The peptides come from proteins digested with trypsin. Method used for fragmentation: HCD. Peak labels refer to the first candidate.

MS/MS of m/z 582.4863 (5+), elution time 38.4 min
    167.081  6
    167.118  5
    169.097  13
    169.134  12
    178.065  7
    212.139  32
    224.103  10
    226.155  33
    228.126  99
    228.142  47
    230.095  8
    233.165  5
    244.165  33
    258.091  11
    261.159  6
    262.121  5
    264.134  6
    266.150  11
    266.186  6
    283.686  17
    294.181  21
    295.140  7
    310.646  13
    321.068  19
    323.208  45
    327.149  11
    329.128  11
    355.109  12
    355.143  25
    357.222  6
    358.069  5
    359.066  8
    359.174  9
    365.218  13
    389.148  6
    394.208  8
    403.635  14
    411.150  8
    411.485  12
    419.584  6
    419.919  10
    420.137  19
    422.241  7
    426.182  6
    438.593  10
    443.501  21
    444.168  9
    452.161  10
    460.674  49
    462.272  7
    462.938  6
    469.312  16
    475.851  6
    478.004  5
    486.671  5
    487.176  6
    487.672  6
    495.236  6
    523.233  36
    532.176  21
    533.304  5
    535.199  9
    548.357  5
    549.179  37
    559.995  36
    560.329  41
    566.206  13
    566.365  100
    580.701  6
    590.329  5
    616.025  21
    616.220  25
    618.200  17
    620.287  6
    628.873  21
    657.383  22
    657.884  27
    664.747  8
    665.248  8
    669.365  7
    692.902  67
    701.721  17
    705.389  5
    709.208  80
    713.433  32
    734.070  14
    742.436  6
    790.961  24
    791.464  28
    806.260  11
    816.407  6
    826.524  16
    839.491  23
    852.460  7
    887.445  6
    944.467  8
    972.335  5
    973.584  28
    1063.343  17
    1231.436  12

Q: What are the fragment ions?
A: y2 at 244.165; y4 at 469.312; y5 at 566.365; y5(2+) at 283.686; y6 at 713.433; y6(2+) at 357.222; y7 at 826.524; y8 at 973.584; y11(2+) at 628.873; y11(3+) at 419.584; y12(2+) at 657.383; y12(3+) at 438.593; y13(2+) at 692.902; y13(3+) at 462.272; y14(2+) at 742.436; y15(2+) at 790.961; y16(2+) at 839.491; y16(3+) at 559.995; y18(3+) at 616.025; y19(3+) at 669.365; y20(3+) at 701.721; y21(3+) at 734.070; b2 at 321.068; b3 at 420.137; b4 at 549.179; b5 at 709.208; b6 at 806.260; b8 at 1063.343; b10 at 1231.436; y2-18 at 226.155; internal PA at 169.097; internal C[+57.0215]P-28 at 230.095; internal FL-28 at 233.165; internal C[+57.0215]P at 258.091; internal FL at 261.159; internal PAP at 266.150; internal PPV at 294.181; internal PPK at 323.208; internal C[+57.0215]PA at 329.128; internal C[+57.0215]PP at 355.143; internal APPV at 365.218; internal C[+57.0215]VE at 389.148; internal PPVAG at 422.241; internal PC[+57.0215]PA at 426.182; internal PPC[+57.0215]PA at 523.233; internal PAPPVA at 533.304; internal PPC[+57.0215]PAP at 620.287; y16(3+)+i at 560.329; y12(2+)+i at 657.884; y15(2+)+i at 791.464

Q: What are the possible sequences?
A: C[+57.0215]C[+57.0215]VEC[+57.0215]PPC[+57.0215]PAPPVAGPSVFLFPPKPK
Confidence in the match: high

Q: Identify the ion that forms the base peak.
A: The signal at m/z 566.365 corresponds to y5, namely the last 5 residues (PPKPK), charge 1+.

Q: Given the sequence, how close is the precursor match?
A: Taking 582.4862 as the calculated m/z, the error equals +0.2 ppm.